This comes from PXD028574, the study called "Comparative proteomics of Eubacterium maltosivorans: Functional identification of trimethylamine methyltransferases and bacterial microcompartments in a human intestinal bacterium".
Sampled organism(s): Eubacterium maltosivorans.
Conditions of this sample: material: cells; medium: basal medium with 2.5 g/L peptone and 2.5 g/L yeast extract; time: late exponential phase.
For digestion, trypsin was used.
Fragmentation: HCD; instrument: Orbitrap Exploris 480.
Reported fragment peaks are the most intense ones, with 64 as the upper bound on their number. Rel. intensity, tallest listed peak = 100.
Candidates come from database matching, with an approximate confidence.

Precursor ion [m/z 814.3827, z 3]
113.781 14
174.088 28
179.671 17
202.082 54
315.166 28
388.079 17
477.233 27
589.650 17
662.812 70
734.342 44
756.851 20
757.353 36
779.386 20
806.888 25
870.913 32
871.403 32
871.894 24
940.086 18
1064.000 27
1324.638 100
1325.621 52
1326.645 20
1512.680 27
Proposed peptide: NSLGTDIEVGMPENHIWAGGSEK
Chance of being right: 90%
Modifications: none; Formula: C104H161N29O37S; Intensity explained: 73%; Bond coverage: 7 of 22
Fragment ions:
113.781 14 none
174.088 28 a2
179.671 17 none
202.082 54 b2
315.166 28 b3
388.079 17 none
477.233 27 y5
589.650 17 none
662.812 70 y12^2+
734.342 44 y7
756.851 20 y14^2+
757.353 36 y14^2+ iso1
779.386 20 none
806.888 25 none
870.913 32 y16^2+
871.403 32 none
871.894 24 none
940.086 18 none
1064.000 27 y20^2+
1324.638 100 y12
1325.621 52 b13-H2O
1326.645 20 none
1512.680 27 y14